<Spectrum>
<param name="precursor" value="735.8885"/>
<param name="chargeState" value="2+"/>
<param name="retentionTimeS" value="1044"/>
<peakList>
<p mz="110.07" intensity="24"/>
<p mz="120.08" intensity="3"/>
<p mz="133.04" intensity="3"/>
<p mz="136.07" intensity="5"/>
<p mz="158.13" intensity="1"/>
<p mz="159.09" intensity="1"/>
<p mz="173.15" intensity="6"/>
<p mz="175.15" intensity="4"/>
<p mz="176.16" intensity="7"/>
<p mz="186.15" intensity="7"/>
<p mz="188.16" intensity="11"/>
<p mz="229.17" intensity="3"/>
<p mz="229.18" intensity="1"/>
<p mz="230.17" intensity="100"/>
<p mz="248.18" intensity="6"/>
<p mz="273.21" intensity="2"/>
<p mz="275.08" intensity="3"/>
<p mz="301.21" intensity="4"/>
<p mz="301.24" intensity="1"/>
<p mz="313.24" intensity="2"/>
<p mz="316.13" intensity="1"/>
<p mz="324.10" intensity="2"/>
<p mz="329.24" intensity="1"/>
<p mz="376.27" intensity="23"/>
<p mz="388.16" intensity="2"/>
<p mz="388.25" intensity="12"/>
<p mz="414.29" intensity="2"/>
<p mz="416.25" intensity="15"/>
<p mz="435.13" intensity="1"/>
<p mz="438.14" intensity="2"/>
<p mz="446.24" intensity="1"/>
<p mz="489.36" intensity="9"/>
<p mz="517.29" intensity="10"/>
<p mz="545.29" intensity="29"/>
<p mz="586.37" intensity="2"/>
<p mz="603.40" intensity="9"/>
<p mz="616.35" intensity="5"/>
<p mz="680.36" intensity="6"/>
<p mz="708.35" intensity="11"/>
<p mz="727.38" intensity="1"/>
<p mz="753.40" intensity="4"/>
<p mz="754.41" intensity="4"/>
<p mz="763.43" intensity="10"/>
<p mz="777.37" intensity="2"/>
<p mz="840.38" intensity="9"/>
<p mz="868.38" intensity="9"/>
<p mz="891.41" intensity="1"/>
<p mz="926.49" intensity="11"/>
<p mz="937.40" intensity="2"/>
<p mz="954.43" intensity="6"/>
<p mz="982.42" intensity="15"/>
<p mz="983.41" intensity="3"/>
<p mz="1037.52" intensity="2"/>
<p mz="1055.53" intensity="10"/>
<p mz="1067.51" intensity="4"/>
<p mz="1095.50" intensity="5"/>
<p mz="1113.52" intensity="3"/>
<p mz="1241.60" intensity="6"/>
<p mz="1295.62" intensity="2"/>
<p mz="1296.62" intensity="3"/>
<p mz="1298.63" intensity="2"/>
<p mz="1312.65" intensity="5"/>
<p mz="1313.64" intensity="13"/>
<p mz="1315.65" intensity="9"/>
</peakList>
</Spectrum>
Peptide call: [+229.1629]-WEYC[+57.0215]NLK[+229.1629] (almost certain)
Modifications: a TMT 6/10/11-plex tag on the N-terminus, carbamidomethylation on C4 and a TMT 6/10/11-plex tag on K7 | Elemental formula: C62[13C]8H105N13[15N]2O17S | Monoisotopic mass: 1469.7743 Da | Precursor mass error: -8.0 ppm | Matched intensity: 68% | Bonds covered: 6 of 6 | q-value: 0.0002 | Stretches of unproven order: none
Ions assigned:
* 133.04 = imm C(cam)
* 136.07 = imm Y
* 159.09 = imm W
* 230.17 = cleaved tag
* 275.08 = C[+57.0215]N internal
* 324.10 = YC[+57.0215] internal
* 376.27 = y1+
* 388.16 = C[+57.0215]NL internal
* 388.25 = a1+
* 416.25 = b1+
* 438.14 = YC[+57.0215]N internal
* 489.36 = y2+
* 517.29 = a2+
* 545.29 = b2+
* 586.37 = y3-NH3+
* 603.40 = y3+
* 680.36 = a3+
* 708.35 = b3+
* 727.38 = p-NH3++
* 763.43 = y4+
* 840.38 = a4+
* 868.38 = b4+
* 926.49 = y5+
* 954.43 = a5+
* 982.42 = b5+
* 1037.52 = y6-H2O+
* 1055.53 = y6+
* 1067.51 = a6+
* 1095.50 = b6+

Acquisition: Protease used: trypsin. The experiment used HCD for fragmentation.